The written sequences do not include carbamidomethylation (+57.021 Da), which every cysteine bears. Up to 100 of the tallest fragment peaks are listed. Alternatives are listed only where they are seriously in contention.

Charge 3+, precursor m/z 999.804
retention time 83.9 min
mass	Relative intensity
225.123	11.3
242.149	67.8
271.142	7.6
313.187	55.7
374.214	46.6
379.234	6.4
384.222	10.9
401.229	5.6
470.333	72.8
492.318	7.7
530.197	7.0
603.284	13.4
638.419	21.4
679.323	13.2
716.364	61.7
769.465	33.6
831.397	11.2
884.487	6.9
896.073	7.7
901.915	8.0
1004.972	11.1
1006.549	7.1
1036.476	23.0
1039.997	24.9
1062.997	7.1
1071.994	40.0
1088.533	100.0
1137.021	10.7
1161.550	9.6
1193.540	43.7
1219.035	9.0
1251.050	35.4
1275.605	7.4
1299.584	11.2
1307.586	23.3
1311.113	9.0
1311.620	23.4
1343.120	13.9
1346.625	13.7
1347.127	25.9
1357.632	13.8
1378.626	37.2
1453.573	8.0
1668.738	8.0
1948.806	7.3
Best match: LQAALDNEAGGRPAM(+15.99)EPGN(+0.98)GSLDLGGDAAGR
Assignment confidence: fairly confident
Other contenders: nothing close
Theoretical neutral mass: 2996.3894 Da
Backbone bonds with an ion: 13 of 30
Protein match: Heterogeneous nuclear ribonucleoprotein U (Hnrnpu, Q8VEK3)
Residues: 38-68
Taxon: Mus musculus
Neutral mass: 2996.390 Da
Order not fixed by the main ion series: L1-Q2, N7-E8, G10-E16, P17-N19, G20-L22, G25-D27, A28-R31
Fragment ions:
b2-NH3 225.123
b2 242.149
internal-QAA 271.142
b3 313.187
y4 374.214
b4 384.222
y7 603.284
y15++ 679.323
y8 716.364
y9 831.397
y22++ 1036.476
y23-CH4SO++ 1039.997
y23-H2O++ 1062.997
y23++ 1071.994
y12 1088.533
y25++ 1193.540
y26++ 1251.050
y27++ 1307.586
y28-CH4SO++ 1311.113
y28-CH4SO++ iso1 1311.620
y28++ 1343.120
y29-CH4SO++ 1346.625
y29-CH4SO++ iso1 1347.127
y15 1357.632
y29++ 1378.626

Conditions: The material is from Mus musculus. Sample details: strain: Pkd1 flox/flox; Pax8rtTA; TetOCre; material: primary kidney cell culture; extract: anti-Anks3 immunoprecipitate, 75 kDa gel band. Protein digestion was performed with trypsin. The experiment used Q Exactive Plus as its mass spectrometer.